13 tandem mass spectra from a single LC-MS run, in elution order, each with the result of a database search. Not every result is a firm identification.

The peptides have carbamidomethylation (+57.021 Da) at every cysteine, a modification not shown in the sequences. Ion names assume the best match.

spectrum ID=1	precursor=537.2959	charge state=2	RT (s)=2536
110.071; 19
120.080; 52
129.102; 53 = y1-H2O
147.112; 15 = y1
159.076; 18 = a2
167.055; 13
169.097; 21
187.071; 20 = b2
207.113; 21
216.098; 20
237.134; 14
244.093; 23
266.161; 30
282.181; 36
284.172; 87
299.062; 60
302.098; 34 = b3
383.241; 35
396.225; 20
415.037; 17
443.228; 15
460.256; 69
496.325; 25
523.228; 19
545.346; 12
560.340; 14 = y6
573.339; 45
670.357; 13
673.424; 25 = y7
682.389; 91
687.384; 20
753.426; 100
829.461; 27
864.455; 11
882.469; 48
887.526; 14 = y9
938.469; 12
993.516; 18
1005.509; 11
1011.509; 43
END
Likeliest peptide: DADVIVSAVGK 85%
Mass error: +0.8 ppm; Neutral mass: 1072.577 Da; Order not fixed by the main ion series: D1-A2, V6-G10

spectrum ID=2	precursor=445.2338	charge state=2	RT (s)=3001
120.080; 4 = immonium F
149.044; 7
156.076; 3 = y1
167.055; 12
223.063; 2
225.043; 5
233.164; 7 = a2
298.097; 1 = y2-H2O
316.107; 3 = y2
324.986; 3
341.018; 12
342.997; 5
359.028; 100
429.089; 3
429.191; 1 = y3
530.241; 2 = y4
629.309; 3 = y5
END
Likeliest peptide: FIVTLCH 90%
Mass error: +0.3 ppm; Neutral mass: 888.453 Da; Order not fixed by the main ion series: F1-I2

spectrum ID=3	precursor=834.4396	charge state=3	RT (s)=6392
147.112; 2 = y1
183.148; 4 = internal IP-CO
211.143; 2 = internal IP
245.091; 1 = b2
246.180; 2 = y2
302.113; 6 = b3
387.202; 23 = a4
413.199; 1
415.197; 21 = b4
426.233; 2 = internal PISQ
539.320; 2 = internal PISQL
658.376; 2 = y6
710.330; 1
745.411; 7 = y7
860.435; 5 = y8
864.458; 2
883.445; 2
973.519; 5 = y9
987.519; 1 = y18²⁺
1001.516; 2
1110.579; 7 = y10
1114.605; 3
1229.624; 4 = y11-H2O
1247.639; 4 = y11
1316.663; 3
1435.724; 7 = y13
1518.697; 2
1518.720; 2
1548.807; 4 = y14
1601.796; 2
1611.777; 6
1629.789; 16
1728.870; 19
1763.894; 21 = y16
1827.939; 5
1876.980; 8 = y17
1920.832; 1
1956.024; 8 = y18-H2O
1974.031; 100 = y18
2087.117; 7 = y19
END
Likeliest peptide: FN(-17.03)GIIPISQLSTHHIDSPSEVVK 70%
Neutral mass: 2500.297 Da

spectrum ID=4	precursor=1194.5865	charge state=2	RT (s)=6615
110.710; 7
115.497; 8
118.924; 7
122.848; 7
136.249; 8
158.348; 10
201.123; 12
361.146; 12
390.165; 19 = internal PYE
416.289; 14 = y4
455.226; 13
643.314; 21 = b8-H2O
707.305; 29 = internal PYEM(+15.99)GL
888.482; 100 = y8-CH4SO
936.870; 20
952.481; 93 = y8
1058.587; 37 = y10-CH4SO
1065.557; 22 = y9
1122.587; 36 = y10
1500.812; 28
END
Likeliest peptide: SSLSAASGYAEEIGLPYEM(+15.99)GLVK 60%
Neutral mass: 2387.158 Da

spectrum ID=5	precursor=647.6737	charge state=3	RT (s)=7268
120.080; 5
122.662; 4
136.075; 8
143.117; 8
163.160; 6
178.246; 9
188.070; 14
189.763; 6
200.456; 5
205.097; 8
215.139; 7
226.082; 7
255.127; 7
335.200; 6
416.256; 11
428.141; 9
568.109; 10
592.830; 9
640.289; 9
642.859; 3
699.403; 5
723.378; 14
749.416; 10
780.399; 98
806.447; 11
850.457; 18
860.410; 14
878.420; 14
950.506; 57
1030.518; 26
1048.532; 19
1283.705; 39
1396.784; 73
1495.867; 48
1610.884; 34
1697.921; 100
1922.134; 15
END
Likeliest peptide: no confident match
Neutral mass: 1939.999 Da

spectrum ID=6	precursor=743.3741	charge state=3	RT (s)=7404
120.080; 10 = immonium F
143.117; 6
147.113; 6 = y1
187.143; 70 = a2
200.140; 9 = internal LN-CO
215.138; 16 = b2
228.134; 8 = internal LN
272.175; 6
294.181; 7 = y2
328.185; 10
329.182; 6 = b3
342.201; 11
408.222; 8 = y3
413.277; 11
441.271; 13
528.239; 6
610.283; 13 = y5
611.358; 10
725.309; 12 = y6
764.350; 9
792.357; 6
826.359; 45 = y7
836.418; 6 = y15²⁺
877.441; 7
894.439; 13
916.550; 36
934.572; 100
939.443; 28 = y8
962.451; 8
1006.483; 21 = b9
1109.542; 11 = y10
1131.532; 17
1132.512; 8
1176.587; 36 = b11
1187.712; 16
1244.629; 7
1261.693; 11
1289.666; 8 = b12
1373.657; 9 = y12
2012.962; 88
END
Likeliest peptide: TLNIDNAIEIGLLTDSDNFK with a sodium ion in place of a proton (+21.982 Da); the site is not settled 90%
Neutral mass: 2227.100 Da

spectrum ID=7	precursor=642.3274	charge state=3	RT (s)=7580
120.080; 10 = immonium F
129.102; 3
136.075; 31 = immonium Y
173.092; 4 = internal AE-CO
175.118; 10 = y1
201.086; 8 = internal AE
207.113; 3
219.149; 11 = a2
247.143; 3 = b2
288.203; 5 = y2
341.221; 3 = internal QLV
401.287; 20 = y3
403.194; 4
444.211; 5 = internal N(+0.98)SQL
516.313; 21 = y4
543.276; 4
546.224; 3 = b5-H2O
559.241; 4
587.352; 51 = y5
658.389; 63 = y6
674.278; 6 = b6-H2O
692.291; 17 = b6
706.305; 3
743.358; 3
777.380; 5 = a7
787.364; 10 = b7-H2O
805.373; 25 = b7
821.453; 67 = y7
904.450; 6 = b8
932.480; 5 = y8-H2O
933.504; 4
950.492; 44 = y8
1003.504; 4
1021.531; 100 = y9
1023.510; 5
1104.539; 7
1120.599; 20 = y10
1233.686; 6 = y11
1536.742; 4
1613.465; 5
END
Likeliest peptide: VFDN(+0.98)SQLVAEYAADIIR 90%; or VFDNSQ(+0.98)LVAEYAADIIR 5%
Mass error: +1.3 ppm; Neutral mass: 1923.960 Da; Order not fixed by the main ion series: V1-F2, D3-Q6

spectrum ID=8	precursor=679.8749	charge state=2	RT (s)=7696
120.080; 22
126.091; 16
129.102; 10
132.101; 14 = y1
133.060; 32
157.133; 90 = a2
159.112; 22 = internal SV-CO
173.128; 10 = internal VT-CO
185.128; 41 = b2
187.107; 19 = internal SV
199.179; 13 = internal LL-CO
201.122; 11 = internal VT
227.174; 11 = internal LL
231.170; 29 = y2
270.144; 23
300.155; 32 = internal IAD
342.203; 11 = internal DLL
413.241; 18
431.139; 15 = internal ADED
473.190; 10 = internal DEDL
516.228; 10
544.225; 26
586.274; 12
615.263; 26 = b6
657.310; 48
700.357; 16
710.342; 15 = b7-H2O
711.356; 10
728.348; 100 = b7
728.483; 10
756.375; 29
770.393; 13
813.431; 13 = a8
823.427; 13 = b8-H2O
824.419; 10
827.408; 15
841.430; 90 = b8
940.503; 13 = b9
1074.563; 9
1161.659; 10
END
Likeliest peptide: AIADEDLLVTSVL 99%
Mass error: +0.9 ppm; Neutral mass: 1357.735 Da; Order not fixed by the main ion series: A1-I2, A3-D6, T10-S11

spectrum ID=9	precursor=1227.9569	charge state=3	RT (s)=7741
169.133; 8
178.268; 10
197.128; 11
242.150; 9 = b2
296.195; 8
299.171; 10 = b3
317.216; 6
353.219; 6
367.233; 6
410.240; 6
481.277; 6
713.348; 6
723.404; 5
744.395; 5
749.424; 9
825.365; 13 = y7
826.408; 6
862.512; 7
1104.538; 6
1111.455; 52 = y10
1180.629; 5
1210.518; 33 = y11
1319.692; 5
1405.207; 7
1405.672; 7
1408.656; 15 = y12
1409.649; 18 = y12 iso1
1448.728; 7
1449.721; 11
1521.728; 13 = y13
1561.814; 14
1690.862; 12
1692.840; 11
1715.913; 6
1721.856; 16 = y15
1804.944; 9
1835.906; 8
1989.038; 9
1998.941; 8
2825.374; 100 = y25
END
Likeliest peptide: LQGLGAGFIPGTLNTEIYDSIIK(+70.04)VGNDTAMEMSR 40%
Neutral mass: 3680.849 Da

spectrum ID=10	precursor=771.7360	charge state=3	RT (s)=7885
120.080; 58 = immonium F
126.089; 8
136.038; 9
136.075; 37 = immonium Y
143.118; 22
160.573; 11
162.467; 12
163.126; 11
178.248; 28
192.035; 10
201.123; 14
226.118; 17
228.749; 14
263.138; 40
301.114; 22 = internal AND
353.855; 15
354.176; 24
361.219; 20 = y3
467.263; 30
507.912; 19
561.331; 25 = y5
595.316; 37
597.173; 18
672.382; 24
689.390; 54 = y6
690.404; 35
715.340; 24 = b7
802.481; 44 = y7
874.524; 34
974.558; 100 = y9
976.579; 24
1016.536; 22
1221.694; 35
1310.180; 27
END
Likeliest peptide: MANDAIVAGSYFVTALQTVVSR 90%
Mass error: +1.2 ppm; Neutral mass: 2312.186 Da; Order not fixed by the main ion series: M1-V7, A8-V13, T14-A15, T18-V19, V20-R22

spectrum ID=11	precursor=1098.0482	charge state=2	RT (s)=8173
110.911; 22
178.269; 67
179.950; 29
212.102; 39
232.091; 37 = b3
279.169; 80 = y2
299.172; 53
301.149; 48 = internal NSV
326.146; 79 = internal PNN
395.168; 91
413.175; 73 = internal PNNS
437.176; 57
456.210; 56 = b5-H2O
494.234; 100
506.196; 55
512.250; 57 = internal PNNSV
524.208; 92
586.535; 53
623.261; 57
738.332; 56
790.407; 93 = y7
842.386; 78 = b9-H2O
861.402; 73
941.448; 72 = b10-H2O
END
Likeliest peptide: SGSIELSDAVFGIEPNNSVLF 60%
Neutral mass: 2194.082 Da

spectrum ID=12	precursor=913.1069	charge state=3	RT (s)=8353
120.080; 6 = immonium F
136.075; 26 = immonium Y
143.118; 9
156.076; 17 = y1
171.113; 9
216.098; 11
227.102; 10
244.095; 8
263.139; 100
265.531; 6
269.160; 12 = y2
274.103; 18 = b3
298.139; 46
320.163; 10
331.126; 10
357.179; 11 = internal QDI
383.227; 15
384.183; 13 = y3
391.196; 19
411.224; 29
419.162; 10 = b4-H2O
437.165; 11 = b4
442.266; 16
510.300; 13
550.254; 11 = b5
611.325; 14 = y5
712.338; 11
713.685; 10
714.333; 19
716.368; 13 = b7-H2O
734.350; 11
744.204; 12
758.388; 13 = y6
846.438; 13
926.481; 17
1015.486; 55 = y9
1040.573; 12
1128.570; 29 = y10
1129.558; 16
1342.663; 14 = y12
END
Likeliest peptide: DGTYILASETCAIDVLGAEFVQDIH 90%
Mass error: +1.3 ppm; Neutral mass: 2736.299 Da; Order not fixed by the main ion series: D1-T3, L6-I13, D14-V15, G17-E19, V21-Q22

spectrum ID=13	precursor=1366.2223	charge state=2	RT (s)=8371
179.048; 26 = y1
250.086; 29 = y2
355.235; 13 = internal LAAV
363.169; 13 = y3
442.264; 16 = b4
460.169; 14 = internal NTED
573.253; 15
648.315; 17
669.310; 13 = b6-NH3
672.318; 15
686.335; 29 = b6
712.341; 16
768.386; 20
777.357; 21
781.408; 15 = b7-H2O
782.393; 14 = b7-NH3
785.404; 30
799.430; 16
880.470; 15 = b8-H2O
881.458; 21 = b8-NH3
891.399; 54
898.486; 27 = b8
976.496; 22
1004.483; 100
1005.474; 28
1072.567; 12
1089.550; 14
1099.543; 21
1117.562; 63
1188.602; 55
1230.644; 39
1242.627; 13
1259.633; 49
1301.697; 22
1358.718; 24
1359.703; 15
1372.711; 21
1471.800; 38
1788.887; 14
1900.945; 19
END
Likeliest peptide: IINTEDLVLPGEHNLENILAAVLAC 90%
Mass error: +1.4 ppm; Neutral mass: 2730.430 Da; Order not fixed by the main ion series: I1-T4, E5-D6, L7-V8, L9-V22

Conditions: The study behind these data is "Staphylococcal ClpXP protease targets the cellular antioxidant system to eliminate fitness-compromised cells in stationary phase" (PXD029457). The biological material was derived from Staphylococcus aureus. The protease used was trypsin. Acquisition instrument: Orbitrap Fusion Lumos.